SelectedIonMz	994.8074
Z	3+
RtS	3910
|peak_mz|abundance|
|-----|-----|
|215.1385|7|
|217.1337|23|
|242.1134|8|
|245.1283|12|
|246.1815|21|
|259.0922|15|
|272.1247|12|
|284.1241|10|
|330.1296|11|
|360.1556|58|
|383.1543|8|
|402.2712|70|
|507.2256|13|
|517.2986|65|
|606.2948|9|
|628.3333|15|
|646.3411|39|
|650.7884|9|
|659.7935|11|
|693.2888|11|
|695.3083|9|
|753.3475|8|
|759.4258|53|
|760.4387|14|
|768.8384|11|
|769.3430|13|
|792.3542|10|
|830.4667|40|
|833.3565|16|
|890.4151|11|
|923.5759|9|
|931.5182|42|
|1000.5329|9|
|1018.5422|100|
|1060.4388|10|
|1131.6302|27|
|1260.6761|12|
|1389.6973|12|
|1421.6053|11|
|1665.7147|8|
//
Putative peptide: ADPFDFVFHGGSGSTAEEISTALEN[+0.9840]GVVK, probability 99%
Modified residues: deamidation on N25 | Elemental formula: C132H196N32O47 | Monoisotopic mass: 2981.3931 Da | Mass error: +2.4 ppm | Bond coverage: 14 of 28 | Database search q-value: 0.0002 | Protein match: Fructose-bisphosphate aldolase (fbaA, A0ABY6I8X1) | Residues: 241-269 | Organism: Streptomyces peucetius | Order taken from the database: A1-P3, F4-F6, F8-S14, T15-E17, G26-V27, V28-K29
Marked peaks:
1018.5422	y10
402.2712	y4
517.2986	y5
360.1556	internal DPF
759.4258	y7
931.5182	y9
830.4667	y8
646.3411	y6
1131.6302	y11
217.1337	internal PF-CO
246.1815	y2
259.0922	internal EE
628.3333	y6-H2O
507.2256	internal PFDF
272.1247	internal N[+0.9840]GV
245.1283	internal PF
1260.6761	y12
693.2888	b6
1421.6053	b14
330.1296	internal AEE
792.3542	b7
284.1241	b3
1000.5329	y10-H2O
606.2948	internal PFDFV

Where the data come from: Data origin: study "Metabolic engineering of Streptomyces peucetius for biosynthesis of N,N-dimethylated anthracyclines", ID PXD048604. The sample was sourced from Streptomyces peucetius subsp. caesius. Cleaved with trypsin. Setup: Q Exactive HF, HCD.